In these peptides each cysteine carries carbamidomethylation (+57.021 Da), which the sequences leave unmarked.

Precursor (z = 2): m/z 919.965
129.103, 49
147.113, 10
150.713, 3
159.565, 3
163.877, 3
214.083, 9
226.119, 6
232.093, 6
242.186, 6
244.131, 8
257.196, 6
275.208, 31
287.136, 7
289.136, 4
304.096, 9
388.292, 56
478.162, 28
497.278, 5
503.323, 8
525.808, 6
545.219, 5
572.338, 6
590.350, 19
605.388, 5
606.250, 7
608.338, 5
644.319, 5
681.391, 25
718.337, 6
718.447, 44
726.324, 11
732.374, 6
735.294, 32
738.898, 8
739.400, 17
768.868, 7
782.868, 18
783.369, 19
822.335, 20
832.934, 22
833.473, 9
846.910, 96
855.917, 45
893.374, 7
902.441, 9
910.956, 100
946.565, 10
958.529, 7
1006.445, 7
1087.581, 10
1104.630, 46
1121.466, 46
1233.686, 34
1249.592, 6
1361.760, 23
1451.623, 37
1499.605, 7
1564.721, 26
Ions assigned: 147.113 y1 +K, 275.208 y2 +K, 388.292 y3 +L, 503.323 y4 +D, 590.350 y5 +S, 718.447 y6 +K, 833.473 y7 +D, 946.565 y8 +L, 1104.630 y10 +SA, 1233.686 y11 +E, 1361.760 y12 +K, 681.391 y12^2, 738.898 y13^2 +D, 832.934 y15^2 +GM, 232.093 b3 +SSG, 478.162 b5 +MD, 606.250 b6 +K, 735.294 b7 +E, 822.335 b8 +S, 893.374 b9 +A, 1006.445 b10 +L, 1121.466 b11 +D, 1249.592 b12 +K, 1451.623 b14 +SD, 726.324 b14^2, 1564.721 b15 +L, 782.868 b15^2, 846.910 b16^2 +K, 129.103 y1-H2O, 257.196 y2-H2O, 572.338 y5-H2O, 1087.581 y10-NH3, 608.338 y11-H2O^2, 214.083 b3-H2O, 910.956 p-H2O^2, 242.186 LK internal, 244.131 DK internal, 304.096 GMD internal, 783.369 b15^2 13C
Peptide: SSGMDKESALDKSDLKK
Est. probability: 0.99
Modifications: none; Formula: C75H131N21O30S; Monoisotopic mass: 1837.9091 Da; Explained intensity: 86%; Bonds covered: 15 of 16; Protein match: Zinc finger protein 148 (ZNF148, Q9UQR1); Residues: 324-340; Measured neutral mass: 1837.915 Da

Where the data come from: Organism of origin: Homo sapiens. The sample: treatment: SP1 motif DNA; method: label-free; reduction/alkylation: TCEP and MMTS. The sample was digested using trypsin. Fragment ions were generated by HCD.